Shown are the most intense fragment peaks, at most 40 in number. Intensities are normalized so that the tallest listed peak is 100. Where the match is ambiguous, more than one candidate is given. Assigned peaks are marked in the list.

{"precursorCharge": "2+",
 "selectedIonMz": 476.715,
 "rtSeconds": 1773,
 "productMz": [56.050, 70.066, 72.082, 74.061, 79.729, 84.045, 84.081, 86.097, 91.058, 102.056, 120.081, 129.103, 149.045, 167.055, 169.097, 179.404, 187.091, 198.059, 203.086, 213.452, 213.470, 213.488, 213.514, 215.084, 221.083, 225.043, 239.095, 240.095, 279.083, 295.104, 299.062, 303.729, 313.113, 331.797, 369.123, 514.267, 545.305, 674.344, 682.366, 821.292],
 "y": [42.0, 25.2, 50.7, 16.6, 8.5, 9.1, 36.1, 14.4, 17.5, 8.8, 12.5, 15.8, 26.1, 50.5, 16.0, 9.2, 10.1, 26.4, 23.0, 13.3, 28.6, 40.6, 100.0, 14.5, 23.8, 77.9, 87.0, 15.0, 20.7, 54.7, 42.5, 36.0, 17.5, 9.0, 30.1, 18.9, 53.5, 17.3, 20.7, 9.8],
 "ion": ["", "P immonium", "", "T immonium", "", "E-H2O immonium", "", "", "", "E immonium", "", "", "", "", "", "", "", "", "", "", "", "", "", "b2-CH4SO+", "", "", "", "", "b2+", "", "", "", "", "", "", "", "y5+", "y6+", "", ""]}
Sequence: M(+15.99)MEPTTAR, weak, 55%; else MM(+15.99)EPTTAR, very weak, 35%
The site of the modification is ambiguous.
Source protein: Cell shape-determining protein MreB (mreB, A0ABM9MQR5)
Observed mass: 951.415 Da

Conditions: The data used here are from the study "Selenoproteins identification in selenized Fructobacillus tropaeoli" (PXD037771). The sample material stems from Fructobacillus tropaeoli. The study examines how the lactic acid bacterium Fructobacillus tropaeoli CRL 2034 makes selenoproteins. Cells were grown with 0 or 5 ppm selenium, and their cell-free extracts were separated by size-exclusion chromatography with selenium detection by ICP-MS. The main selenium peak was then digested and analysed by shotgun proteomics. The sample: strain: CRL 2034; material: cell-free extract; medium: MRSf; time: 24 h growth; extract: size-exclusion chromatography selenium peak fraction, trypsin digest. Cleaved with trypsin. Peptides were fragmented with HCD and the spectra were recorded on Q Exactive HF.